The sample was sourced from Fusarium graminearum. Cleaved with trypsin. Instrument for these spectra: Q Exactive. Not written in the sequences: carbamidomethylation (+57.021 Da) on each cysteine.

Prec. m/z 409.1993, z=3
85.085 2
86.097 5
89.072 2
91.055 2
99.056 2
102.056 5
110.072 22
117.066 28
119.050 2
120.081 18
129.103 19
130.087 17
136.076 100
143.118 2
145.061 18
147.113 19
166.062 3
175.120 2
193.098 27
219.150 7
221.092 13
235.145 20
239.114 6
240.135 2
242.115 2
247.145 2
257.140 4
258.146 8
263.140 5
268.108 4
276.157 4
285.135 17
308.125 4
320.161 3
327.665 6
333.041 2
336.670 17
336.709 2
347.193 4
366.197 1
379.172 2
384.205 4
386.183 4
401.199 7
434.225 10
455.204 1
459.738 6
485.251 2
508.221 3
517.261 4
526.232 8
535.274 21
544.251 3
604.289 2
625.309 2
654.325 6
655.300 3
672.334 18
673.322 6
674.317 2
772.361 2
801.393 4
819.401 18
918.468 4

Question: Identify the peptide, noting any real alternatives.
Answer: SGYVFHTSAEK
P(correct): 99%

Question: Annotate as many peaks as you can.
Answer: 147.113: y1+, 276.157: y2+, 347.193: y3+, 434.225: y4+, 535.274: y5+, 672.334: y6+, 336.670: y6++, 819.401: y7+, 918.468: y8+, 459.738: y8++, 145.061: b2+, 308.125: b3+, 129.103: y1-H2O+, 130.087: y1-NH3+, 258.146: y2-H2O+, 517.261: y5-H2O+, 654.325: y6-H2O+, 655.300: y6-NH3+, 327.665: y6-H2O++, 801.393: y7-H2O+, 401.199: y7-H2O++, 117.066: a2+, 193.098: GY-CO internal, 219.150: VF-CO internal, 221.092: GY internal, 235.145: YV-CO internal, 239.114: HT internal, 247.145: VF internal, 257.140: FH-CO internal, 263.140: YV internal, 285.135: FH internal, 320.161: GYV internal, 384.205: VFH internal, 386.183: FHT internal, 485.251: VFHT internal, 102.056: imm E, 110.072: imm H, 120.081: imm F, 136.076: imm Y

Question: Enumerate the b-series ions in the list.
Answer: b2 and b3.

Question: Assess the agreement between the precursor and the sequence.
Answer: A theoretical m/z of 409.1998 puts the error at -1.2 ppm.

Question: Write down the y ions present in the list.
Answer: y1, y2, y3, y4, y5, y6, y7 and y8.

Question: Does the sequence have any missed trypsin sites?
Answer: Zero.